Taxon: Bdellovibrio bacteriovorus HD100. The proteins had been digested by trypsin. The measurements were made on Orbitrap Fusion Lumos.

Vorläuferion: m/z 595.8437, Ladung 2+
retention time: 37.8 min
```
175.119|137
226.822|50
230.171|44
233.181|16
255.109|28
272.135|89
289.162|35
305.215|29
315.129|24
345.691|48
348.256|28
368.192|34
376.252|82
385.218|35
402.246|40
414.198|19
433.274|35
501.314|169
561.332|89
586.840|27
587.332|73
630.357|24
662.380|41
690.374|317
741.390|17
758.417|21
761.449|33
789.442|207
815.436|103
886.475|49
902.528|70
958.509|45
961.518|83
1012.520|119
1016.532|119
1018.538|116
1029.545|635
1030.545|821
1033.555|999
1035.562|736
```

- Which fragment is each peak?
  y1 +R: 175.119
y2 +N: 289.162
y3 +L: 402.246
y4 +V: 501.314
y5 +E: 630.357
y6 +Q: 758.417
y7 +G: 815.436
b1 +[+304.2071]-A: 376.252
b2 +G: 433.274
b3 +Q: 561.332
b4 +E: 690.374
b5 +V: 789.442
b6 +L: 902.528
y2-NH3: 272.135
y3-NH3: 385.218
y6-NH3: 741.390
a1: 348.256
a4: 662.380
a5: 761.449
parent-H2O++: 586.840
parent-NH3++: 587.332
internal GQE: 315.129
internal GQEV: 414.198
intact tag: 305.215

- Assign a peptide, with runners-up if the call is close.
    [+304.2071]-AGQEVLNR [99%]

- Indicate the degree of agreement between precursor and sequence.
  Referenced to the computed m/z of 595.8443, the error is -0.9 ppm.